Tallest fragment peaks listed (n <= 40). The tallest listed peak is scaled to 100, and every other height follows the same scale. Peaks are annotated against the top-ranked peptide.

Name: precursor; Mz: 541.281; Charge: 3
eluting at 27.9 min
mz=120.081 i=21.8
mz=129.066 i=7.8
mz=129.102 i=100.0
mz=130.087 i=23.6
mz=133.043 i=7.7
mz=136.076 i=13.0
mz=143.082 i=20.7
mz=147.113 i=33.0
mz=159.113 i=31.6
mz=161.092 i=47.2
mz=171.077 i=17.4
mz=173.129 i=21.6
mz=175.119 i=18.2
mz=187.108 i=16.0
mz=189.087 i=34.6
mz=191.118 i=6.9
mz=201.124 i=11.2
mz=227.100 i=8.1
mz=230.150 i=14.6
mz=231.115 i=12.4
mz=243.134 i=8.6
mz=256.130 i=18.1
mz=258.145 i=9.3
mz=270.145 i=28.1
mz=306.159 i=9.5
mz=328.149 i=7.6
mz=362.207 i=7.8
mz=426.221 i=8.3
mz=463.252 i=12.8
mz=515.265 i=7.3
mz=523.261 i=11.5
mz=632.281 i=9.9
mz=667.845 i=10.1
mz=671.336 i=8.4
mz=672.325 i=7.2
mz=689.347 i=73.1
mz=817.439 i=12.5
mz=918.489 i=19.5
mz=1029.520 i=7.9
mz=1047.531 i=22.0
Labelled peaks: 147.113 is y1, 362.207 is y3, 463.252 is y4, 689.347 is y6, 817.439 is y7, 918.489 is y8, 1047.531 is y9, 667.845 is y12++, 189.087 is b2, 129.102 is y1-H2O, 130.087 is y1-NH3, 258.145 is y2-NH3, 671.336 is y6-H2O, 672.325 is y6-NH3, 1029.520 is y9-H2O, 515.265 is y9-H2O++, 171.077 is b2-H2O, 270.145 is b3-H2O, 161.092 is a2, 159.113 is internal SV-CO, 173.129 is internal SI-CO, 187.108 is internal SV, 201.124 is internal SI, 230.150 is internal TK, 243.134 is internal IE, 328.149 is internal PET
Best match: TSVSSIETKPETSQK - confident
PTMs: none
Chemical formula: C67H116N18O28
Theoretical neutral mass: 1620.8206 Da
Intensity explained: 77%
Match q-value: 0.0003
Taxon: Treponema denticola

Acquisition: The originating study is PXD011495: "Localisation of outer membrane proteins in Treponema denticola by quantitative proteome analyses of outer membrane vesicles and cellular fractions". Sample species: Treponema denticola ATCC 35405. Conditions of this sample: strain: ATCC 35405. Proteins were digested with trypsin. Instrument: Q Exactive, HCD.